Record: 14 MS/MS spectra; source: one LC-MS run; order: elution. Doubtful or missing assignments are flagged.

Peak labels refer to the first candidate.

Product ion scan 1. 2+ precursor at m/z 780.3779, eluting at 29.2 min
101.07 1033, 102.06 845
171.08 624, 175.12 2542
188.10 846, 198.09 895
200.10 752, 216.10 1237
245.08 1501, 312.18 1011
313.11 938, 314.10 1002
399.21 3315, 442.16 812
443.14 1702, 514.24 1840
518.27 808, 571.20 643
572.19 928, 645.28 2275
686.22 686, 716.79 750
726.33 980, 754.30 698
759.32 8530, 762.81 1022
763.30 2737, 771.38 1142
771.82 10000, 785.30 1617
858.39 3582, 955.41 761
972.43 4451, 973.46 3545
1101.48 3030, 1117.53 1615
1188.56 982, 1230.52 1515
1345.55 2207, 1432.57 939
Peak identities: 175.12 y1, 518.27 y5, 973.46 y10, 1117.53 y12, 1188.56 y13, 200.10 b2, 101.07 a1, 771.38 p-H2O²⁺, 198.09 int AGS-H2O, 216.10 int AGS
Possible identities:
#1 QAATAGSPATAN[Deamidated]GSAQR (65%)

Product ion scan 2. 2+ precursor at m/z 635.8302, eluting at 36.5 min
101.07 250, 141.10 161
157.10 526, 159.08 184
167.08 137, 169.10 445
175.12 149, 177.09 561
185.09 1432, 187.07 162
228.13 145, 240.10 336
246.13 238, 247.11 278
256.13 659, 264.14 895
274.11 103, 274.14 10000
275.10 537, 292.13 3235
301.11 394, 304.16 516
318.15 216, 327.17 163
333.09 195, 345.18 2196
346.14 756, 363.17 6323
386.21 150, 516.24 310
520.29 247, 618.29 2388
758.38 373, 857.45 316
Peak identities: 175.12 y1, 304.16 y2, 516.24 y4, 758.38 y6, 857.45 y7, 187.07 b2, 301.11 b3, 159.08 a2
Possible identities:
#1 GENLVNKPDER (80%)

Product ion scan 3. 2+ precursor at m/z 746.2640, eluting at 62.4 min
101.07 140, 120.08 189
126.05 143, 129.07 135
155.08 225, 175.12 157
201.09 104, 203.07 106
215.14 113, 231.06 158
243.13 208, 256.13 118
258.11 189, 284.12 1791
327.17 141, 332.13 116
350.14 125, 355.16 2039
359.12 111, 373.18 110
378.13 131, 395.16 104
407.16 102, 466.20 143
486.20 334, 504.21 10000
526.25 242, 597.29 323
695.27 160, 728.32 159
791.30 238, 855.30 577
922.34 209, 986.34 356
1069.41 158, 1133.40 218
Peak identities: 175.12 y1, 695.27 y5, 855.30 y6, 986.34 y7, 1133.40 y8, 129.07 b2, 359.12 b4, 791.30 y6-CH4SO, 922.34 y7-CH4SO, 1069.41 y8-CH4SO, 101.07 a2, 120.08 imm. F
Possible identities:
#1 GAN[Deamidated]DFMC[Carbamidomethyl]DEM[Oxidation]ER (90%)

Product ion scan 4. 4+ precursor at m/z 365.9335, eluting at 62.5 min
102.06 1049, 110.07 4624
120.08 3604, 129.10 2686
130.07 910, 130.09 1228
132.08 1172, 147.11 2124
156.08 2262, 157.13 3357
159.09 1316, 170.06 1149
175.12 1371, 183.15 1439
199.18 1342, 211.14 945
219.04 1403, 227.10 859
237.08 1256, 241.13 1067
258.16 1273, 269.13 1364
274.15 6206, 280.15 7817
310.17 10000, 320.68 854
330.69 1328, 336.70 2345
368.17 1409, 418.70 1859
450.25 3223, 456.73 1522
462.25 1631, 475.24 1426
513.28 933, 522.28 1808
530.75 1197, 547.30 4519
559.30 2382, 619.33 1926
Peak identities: 147.11 y1, 368.17 y5²⁺, 418.70 y6²⁺, 475.24 y7²⁺, 129.10 y1-H2O, 130.09 y1-NH3, 530.75 y8-H2O²⁺, 258.16 a2, 102.06 imm. E, 110.07 imm. H, 159.09 imm. W
Possible identities:
#1 WVPEITHH[Carbamidomethyl]C[Carbamidomethyl]PK (20%)
#2 WVPEITH[Carbamidomethyl]HC[Carbamidomethyl]PK (20%)
Too few site-determining ions to place the modification firmly.

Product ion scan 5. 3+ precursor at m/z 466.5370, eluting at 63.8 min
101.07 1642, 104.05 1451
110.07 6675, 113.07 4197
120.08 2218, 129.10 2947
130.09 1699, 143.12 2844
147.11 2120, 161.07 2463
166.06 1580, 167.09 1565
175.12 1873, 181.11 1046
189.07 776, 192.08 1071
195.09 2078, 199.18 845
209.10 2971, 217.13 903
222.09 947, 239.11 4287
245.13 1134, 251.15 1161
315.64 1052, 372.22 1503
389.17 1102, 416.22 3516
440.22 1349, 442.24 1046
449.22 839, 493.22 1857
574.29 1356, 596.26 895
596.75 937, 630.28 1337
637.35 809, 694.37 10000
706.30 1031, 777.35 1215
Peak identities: 175.12 y1, 493.22 y4, 630.28 y5, 315.64 y5²⁺, 777.35 y6, 389.17 y6²⁺, 189.07 b2, 596.26 y10-NH3²⁺, 161.07 a2, 101.07 imm. Q, 104.05 imm. M, 110.07 imm. H, 120.08 imm. F
Possible identities:
#1 GMQATMFHC[Carbamidomethyl]SAR selected as M+1 (85%)

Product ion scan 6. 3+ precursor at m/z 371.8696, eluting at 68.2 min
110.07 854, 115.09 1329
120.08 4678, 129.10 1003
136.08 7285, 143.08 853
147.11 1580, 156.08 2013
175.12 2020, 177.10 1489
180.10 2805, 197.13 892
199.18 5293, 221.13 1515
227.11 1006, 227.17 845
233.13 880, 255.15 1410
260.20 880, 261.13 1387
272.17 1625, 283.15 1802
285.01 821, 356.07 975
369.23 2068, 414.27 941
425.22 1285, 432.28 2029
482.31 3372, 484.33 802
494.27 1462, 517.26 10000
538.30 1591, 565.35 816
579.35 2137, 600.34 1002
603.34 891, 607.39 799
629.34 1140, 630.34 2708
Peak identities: 175.12 y1, 272.17 y2, 603.34 y5, 255.15 y2-NH3, 110.07 imm. H
Possible identities:
#1 NWIPPPHPR (50%)

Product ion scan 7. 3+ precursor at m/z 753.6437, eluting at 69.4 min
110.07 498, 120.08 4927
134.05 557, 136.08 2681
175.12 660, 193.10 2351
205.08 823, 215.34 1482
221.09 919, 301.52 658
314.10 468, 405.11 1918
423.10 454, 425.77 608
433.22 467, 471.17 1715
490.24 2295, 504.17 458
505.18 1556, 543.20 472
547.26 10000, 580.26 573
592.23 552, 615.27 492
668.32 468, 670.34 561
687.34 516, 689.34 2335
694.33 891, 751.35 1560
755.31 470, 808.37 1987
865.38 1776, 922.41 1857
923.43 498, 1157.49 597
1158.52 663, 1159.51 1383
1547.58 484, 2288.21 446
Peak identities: 175.12 y1, 433.22 y5, 490.24 y6, 547.26 y7, 694.33 y8, 751.35 y9, 808.37 y10, 865.38 y11, 922.41 y12, 221.09 b2, 592.23 b7-H2O, 1547.58 b17-NH3, 193.10 a2, 120.08 imm. F, 136.08 imm. Y
Possible identities:
#1 GYGGSSTYDGYNNGGGGFGGGSGGR selected as M+1 (85%)

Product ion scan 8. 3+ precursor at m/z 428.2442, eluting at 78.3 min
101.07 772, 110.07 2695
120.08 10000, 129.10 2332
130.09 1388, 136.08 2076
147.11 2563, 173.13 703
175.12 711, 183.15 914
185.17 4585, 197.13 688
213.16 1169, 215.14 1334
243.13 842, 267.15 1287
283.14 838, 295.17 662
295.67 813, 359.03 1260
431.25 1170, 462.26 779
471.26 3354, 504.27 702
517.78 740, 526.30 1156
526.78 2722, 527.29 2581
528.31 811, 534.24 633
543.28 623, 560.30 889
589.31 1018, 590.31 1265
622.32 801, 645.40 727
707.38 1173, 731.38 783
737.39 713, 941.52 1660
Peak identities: 147.11 y1, 731.38 y5, 941.52 y7, 471.26 y7²⁺, 213.16 b2, 129.10 y1-H2O, 130.09 y1-NH3, 462.26 y7-H2O²⁺, 526.78 y8-H2O²⁺, 185.17 a2, 215.14 int IE-CO, 243.13 int IE, 110.07 imm. H, 120.08 imm. F
Possible identities:
#1 VIEPLK[Carbamidomethyl]DFHK (65%)

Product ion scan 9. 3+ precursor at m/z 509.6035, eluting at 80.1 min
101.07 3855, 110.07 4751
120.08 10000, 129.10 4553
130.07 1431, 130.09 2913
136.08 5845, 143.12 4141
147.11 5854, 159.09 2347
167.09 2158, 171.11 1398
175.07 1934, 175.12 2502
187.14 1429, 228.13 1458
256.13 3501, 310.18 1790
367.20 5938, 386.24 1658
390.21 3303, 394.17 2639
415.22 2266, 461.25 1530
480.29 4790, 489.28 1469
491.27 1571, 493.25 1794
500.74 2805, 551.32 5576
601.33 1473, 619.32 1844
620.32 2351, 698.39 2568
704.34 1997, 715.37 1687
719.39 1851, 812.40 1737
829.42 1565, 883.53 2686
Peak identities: 147.11 y1, 310.18 y2, 367.20 y3, 480.29 y4, 551.32 y5, 698.39 y6, 386.24 b3, 601.33 b5, 715.37 b6, 829.42 b7, 129.10 y1-H2O, 130.09 y1-NH3, 619.32 y11-NH3²⁺, 256.13 b2-NH3, 228.13 b4-H2O²⁺, 812.40 b7-NH3, 143.12 int LG-CO, 171.11 int LG, 101.07 imm. Q, 120.08 imm. F, 136.08 imm. Y
Possible identities:
#1 SK[Carbamidomethyl]LSQNNFALGYK (55%)
#2 [Carbamidomethyl]-SKLSQNNFALGYK (15%)
Too few site-determining ions to place the modification firmly.

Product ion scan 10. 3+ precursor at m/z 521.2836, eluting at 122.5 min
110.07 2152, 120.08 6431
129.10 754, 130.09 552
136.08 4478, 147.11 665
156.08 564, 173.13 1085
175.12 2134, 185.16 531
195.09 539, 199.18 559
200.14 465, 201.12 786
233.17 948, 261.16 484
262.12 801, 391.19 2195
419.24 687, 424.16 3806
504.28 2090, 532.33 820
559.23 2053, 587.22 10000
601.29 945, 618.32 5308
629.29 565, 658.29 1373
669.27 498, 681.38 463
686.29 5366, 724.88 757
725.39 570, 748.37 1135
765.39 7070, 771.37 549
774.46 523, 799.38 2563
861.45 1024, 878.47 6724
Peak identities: 175.12 y1, 419.24 y3, 532.33 y4, 774.46 y6, 681.38 y10²⁺, 724.88 y11²⁺, 201.12 b2, 771.37 b6-NH3, 173.13 a2, 120.08 imm. F
Possible identities:
#1 LSC[Carbamidomethyl]IEK[Carbamidomethyl]EIIFPR (65%)
#2 LSC[Carbamidomethyl]IE[Carbamidomethyl]KEIIFPR (5%)
Too few site-determining ions to place the modification firmly.

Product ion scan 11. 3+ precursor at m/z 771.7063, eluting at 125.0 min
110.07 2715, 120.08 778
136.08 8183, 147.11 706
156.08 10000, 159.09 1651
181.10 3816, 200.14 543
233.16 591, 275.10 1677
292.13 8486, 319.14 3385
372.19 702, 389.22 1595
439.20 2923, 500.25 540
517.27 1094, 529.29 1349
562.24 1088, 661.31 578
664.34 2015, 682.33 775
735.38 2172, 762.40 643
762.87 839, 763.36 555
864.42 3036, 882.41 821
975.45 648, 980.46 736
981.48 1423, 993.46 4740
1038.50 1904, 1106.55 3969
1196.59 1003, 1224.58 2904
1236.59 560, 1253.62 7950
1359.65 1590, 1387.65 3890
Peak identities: 529.29 y4, 763.36 y6-H2O, 110.07 imm. H, 120.08 imm. F, 136.08 imm. Y, 159.09 imm. W
Possible identities:
#1 PSGITTGYETFQHLHDPAWR (55%)
#2 DPPWSSNNIAAAAAAARVC[Carbamidomethyl]ASGR (5%)
More than one sequence is compatible with the scan.

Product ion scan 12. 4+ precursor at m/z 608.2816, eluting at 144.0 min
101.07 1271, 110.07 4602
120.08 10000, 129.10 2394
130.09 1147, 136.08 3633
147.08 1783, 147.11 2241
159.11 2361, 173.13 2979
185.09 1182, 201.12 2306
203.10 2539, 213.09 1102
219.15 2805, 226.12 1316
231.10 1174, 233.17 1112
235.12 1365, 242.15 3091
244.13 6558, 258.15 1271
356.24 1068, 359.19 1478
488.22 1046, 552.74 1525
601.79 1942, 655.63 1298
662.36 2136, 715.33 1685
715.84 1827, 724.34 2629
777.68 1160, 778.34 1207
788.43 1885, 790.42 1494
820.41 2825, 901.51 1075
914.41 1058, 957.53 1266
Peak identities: 147.11 y1, 203.10 y3²⁺, 601.79 y10²⁺, 777.68 y20³⁺, 129.10 y1-H2O, 130.09 y1-NH3, 258.15 y2-H2O, 219.15 a2, 110.07 imm. H, 120.08 imm. F, 136.08 imm. Y
Possible identities:
#1 VFGYHGYAFADLGEHDFVEEK (50%)

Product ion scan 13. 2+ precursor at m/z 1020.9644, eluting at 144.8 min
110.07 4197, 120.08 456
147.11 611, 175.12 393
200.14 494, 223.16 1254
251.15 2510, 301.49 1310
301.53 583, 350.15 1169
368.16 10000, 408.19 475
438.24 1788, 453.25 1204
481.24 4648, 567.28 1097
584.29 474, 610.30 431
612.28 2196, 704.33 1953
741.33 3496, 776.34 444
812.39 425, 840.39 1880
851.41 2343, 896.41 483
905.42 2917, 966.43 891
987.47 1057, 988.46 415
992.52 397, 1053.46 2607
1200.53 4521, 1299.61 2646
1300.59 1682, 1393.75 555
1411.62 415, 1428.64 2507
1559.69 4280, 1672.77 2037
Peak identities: 147.11 y1, 438.24 y4, 567.28 y5, 704.33 y6, 851.41 y7, 966.43 y8, 1053.46 y9, 1200.53 y10, 1299.61 y11, 1428.64 y12, 1559.69 y13, 1672.77 y14, 905.42 y15²⁺, 368.16 b3, 481.24 b4, 612.28 b5, 741.33 b6, 840.39 b7, 987.47 b8, 1411.62 y12-NH3, 896.41 y15-H2O²⁺, 350.15 b3-H2O, 453.25 a4, 584.29 a5, 223.16 int HL-CO, 251.15 int HL, 110.07 imm. H, 120.08 imm. F
Possible identities:
#1 TEHLMEVFSDFHESGFK selected as M+1 (99%)

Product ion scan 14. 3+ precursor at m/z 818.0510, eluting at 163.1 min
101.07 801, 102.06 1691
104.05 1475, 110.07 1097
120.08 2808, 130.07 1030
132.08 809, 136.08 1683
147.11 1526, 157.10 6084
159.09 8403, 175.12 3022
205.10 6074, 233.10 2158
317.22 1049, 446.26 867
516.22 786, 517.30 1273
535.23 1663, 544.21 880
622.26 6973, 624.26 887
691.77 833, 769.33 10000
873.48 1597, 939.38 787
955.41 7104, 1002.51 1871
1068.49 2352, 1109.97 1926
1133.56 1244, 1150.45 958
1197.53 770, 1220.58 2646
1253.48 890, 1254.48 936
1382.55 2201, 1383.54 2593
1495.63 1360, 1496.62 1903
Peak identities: 147.11 y1, 317.22 y3, 446.26 y4, 517.30 y5, 1002.51 y9, 1133.56 y10, 1220.58 y11, 101.07 imm. Q, 102.06 imm. E, 104.05 imm. M, 159.09 imm. W
Possible identities:
#1 WNTDNTLGTEVSMEDQLAEGLK selected as M+1 (85%)

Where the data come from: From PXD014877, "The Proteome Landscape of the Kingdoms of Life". Recorded for this sample: organism: Gallus gallus; fraction: high-pH fraction 7. Proteins were cut into peptides with trypsin. Acquisition details: instrument Q Exactive, fragmentation HCD.